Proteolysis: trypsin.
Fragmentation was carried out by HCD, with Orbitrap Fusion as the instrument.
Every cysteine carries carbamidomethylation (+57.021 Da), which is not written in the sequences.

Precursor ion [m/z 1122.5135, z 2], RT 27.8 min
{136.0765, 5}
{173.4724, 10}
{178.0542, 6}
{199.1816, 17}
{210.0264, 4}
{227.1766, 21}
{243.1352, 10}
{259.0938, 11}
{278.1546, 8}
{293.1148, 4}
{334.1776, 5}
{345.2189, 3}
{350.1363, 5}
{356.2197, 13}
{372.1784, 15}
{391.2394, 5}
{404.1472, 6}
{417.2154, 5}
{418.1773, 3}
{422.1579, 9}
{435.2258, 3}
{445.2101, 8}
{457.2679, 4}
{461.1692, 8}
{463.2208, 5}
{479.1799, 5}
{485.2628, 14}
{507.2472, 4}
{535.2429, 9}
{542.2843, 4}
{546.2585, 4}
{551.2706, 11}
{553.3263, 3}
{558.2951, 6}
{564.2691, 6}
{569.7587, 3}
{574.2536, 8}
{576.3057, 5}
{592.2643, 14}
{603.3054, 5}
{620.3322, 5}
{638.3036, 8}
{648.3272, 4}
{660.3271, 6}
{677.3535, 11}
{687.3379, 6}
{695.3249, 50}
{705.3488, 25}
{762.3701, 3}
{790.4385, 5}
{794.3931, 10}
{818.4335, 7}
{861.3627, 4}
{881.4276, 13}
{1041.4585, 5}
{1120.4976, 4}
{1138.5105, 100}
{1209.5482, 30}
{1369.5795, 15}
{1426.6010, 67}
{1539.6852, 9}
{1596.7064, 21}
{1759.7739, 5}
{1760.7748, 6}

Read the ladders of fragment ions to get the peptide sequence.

The precursor at m/z 1122.5135, charge 2+, has a neutral mass of 2243.012 Da.

y series from the C-terminal end, starting value H2O + H+ (19.018):
y2 278.1546: +259.1368 = a gap (could be K + M, in either order)
y3 391.2394: +113.0848 = L/I
y4 551.2706: +160.0312 = C(+57.02)
y5 638.3036: +87.0330 = S
y6 695.3249: +57.0213 = G
y7 794.3931: +99.0682 = V
y8 881.4276: +87.0345 = S
y9 1041.4585: +160.0309 = C(+57.02)
y10 1138.5105: +97.0520 = P
y11 1209.5482: +71.0377 = A
y12 1369.5795: +160.0313 = C(+57.02)
y13 1426.6010: +57.0215 = G
y14 1539.6852: +113.0842 = L/I
y15 1596.7064: +57.0212 = G
y16 1759.7739: +163.0675 = Y
Delta mass, final y ion to intact peptide (MH+): 484.25 = residues left unassigned

b-ion series, N-terminus onward, starting at 1.007 (a proton):
b2 227.1766: +226.1693 = maybe L/I + L/I
b3 356.2197: +129.0431 = E
b4 485.2628: +129.0431 = E
b5 648.3272: +163.0644 = Y
b6 705.3488: +57.0216 = G
b7 818.4335: +113.0847 = L/I

Putting the steps together: {226.1693}EEYGLGCAPCSVGSCL{259.1368}. This is not a full sequence. Mass does not tell L from I, so L stands for either.

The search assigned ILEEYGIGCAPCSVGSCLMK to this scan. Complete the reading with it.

- IL: calculated 226.168, observed 226.1693
- MK: calculated 259.135, observed 259.1368
Peptide mass: 2243.009 Da (calculated).

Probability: 99%
Peak identities:
136.0765 → Y immonium
199.1816 → a2
227.1766 → b2
243.1352 → internal LE
259.0938 → internal EE
278.1546 → y2
293.1148 → internal EY
334.1776 → internal YGI
350.1363 → internal EYG
356.2197 → b3
372.1784 → internal LEE
391.2394 → y3
404.1472 → internal EEY-H2O
418.1773 → internal GSCL
422.1579 → internal EEY
457.2679 → a4
463.2208 → internal EYGI
479.1799 → internal EEYG
485.2628 → b4
535.2429 → internal LEEY
551.2706 → y4
569.7587 → y10²⁺
620.3322 → a5
638.3036 → y5
648.3272 → b5
677.3535 → a6
687.3379 → b6-H2O
695.3249 → y6
705.3488 → b6
790.4385 → a7
794.3931 → y7
818.4335 → b7
881.4276 → y8
1041.4585 → y9
1120.4976 → y10-H2O
1138.5105 → y10
1209.5482 → y11
1369.5795 → y12
1426.6010 → y13
1539.6852 → y14
1596.7064 → y15
1759.7739 → y16
1760.7748 → y16 M+1